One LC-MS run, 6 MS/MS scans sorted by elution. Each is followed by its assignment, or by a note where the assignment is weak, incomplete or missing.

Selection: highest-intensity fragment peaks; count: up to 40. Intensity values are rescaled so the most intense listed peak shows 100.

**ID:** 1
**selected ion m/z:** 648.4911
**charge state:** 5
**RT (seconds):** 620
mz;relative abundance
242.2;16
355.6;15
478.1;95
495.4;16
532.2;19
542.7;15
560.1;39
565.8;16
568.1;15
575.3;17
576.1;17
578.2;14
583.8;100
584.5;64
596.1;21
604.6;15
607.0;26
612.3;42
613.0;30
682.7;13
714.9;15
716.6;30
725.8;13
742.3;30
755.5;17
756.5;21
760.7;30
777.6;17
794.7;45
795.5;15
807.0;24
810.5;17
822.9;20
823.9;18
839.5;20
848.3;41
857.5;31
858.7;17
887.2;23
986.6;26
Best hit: VQSTELC[+57.0215]AGHLAGGTDSC[+57.0215]QGDSGGPLVC[+57.0215]FEK isolated at M+1 - 80%
Precursor neutral mass: 3237.419 Da (M+1 peak)
Matched peaks: b15(2+) (742.3)

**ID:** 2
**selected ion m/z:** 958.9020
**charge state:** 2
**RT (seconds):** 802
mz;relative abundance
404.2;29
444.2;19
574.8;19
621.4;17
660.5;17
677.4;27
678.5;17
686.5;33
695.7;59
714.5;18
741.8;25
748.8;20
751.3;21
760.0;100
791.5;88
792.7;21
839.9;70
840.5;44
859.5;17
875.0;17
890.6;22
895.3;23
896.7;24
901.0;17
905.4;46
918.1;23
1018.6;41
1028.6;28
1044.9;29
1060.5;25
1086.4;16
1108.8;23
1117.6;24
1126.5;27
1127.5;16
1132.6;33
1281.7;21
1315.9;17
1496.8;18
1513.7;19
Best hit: SC[+47.9847]C[+57.0215]EEQNKVNC[+57.0215]LQTR - 90%
Formula: C71H121N25O31S3
Precursor neutral mass: 1915.789 Da
Stretches of unproven order: S1-C2, E5-Q6, C11-L12, Q13-R15
Matched peaks: y3 (404.2), y5 (677.4), y11-H2O(2+) (686.5), y11(2+) (695.7), y12(2+) (760.0), y6 (791.5), y6 13C (792.7), y13(2+) (839.9), y7 (890.6), y8 (1018.6), b9 (1126.5), b9 13C (1127.5), y9 (1132.6), b12 (1513.7)

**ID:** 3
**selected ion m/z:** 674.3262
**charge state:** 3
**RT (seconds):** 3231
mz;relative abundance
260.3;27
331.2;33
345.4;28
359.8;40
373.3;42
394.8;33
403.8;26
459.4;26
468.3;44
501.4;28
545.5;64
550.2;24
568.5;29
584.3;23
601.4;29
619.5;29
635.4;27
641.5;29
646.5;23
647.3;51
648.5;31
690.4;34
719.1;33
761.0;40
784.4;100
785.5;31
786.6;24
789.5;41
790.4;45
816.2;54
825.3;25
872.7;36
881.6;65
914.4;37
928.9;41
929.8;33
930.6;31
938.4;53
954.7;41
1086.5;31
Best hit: QLKEHAVEGDC[+47.9847]DFQLLK - 85%
Formula: C86H137N23O31S
Precursor neutral mass: 2019.957 Da
Stretches of unproven order: Q1-V7, G9-D10, C11-F13
Matched peaks: y2 (260.3), b6-H2O(2+) (345.4), y3 (373.3), b7(2+) (403.8), b8-H2O(2+) (459.4), b8(2+) (468.3), y4 (501.4), b14(3+) (550.2), b5-NH3 (619.5), b13(2+) (761.0), b14(2+) (825.3), b15(2+) (881.6), y7 (914.4), b16(2+) (938.4), y9 (1086.5)

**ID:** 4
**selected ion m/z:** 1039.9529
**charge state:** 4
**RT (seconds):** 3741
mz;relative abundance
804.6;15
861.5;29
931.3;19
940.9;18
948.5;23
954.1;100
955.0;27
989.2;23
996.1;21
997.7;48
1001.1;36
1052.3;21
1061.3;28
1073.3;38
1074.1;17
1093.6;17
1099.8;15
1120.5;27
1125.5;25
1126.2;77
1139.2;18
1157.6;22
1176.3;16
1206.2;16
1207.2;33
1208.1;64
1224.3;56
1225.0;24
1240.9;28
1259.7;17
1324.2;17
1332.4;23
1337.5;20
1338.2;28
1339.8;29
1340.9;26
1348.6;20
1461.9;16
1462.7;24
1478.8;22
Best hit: QLYDHM[+15.9949]IDDSMIC[+57.0215]AGNLQKPGQDTC[+57.0215]QGDSGGPLTC[+57.0215]EK isolated at M+1 - 90%
Formula: C168H267N49O64S5
Precursor neutral mass: 4155.782 Da (M+1 peak)
Stretches of unproven order: Q1-S10, M11-I12, G15-N16, Q18-K19, P20-D23, T24-Q26, G27-D28, G30-K37
Matched peaks: y7 or b6 (804.6), y8 (861.5), b16(2+) (940.9), y9 (948.5), y18(2+) (954.1), b17(2+) (997.7), y11 (1120.5), b19(2+) (1125.5), b33(3+) or y33-H2O(3+) (1207.2), y23(2+) (1224.3), y24(2+) (1259.7), b23(2+) (1324.2), y25(2+) (1339.8), b11-NH3 (1348.6), y27(2+) (1461.9), b12 (1478.8)

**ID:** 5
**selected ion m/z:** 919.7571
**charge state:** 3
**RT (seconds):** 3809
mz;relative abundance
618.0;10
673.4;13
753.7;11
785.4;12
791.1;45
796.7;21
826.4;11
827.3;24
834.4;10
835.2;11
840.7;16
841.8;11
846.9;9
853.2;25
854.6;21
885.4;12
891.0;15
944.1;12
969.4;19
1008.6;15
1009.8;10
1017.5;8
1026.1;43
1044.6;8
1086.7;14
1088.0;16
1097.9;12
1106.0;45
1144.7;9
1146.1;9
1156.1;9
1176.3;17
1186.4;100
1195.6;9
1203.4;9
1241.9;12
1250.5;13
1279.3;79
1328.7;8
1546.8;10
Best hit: SLGEC[+57.0215]C[+57.0215]DVEDS[+27.9949]TTC[+57.0215]FNAKGPLLKK - 10%; or SLGEC[+57.0215]C[+57.0215]DVEDSTTC[+57.0215]FNAK[+27.9949]GPLLKK - 10%; or SLGEC[+57.0215]C[+57.0215]DVEDSTTC[+57.0215]FNAKGPLLK[+27.9949]K - 5%
Positional isomers that this scan does not fully resolve.
Precursor neutral mass: 2756.249 Da
Matched peaks under the best match: y20(3+) (791.1), y14(2+) (796.7), y21(3+) (834.4), y22(3+) (853.2), y8 or y15(2+) (854.6), y23(3+) (891.0), y18(2+) (1026.1), y19(2+) (1106.0), y20(2+) (1186.4), y21(2+) (1250.5), y22(2+) (1279.3)

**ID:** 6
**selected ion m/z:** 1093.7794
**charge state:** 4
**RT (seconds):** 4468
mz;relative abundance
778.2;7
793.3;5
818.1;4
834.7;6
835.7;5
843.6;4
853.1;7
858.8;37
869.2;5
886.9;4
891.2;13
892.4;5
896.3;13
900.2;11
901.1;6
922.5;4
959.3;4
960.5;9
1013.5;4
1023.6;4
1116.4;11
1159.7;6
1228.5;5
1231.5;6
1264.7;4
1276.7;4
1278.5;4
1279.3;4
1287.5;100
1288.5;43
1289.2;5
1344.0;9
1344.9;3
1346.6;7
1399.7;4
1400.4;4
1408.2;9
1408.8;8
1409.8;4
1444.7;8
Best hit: TPFVTHPGYDTGNGIQLPGTSGQQPSVGQQMIFEEHGFRR isolated at M+1 - 45%; or TPFVTHPGYDTGNGIQLPGTSGQ[+0.9840]QPSVGQQMIFEEHGFRR - 15%; or TPFVTHPGYDTGN[+0.9840]GIQLPGTSGQQPSVGQQMIFEEHGFRR - 15%; or TPFVTHPGYDTGNGIQLPGTSGQQ[+0.9840]PSVGQQMIFEEHGFRR - 5%
Precursor neutral mass: 4371.088 Da (M+1 peak)
Matched peaks under the best match: y23(3+) (858.8), y24(3+) (896.3), b17(2+) (900.2), y19(2+) (1116.4), y20(2+) (1159.7), y23(2+) (1287.5), y24(2+) (1344.0), y25(2+) (1408.2), b14 (1444.7)

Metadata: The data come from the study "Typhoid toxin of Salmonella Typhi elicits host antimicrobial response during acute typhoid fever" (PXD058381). The sample was sourced from Homo sapiens. Recorded for this sample: material: blood plasma, immunodepleted of 14 abundant proteins. Proteins were proteolysed with trypsin. MS instrument: LTQ Orbitrap Elite | fragmentation: CID. The fragment scans are low resolution (about ±0.5 m/z).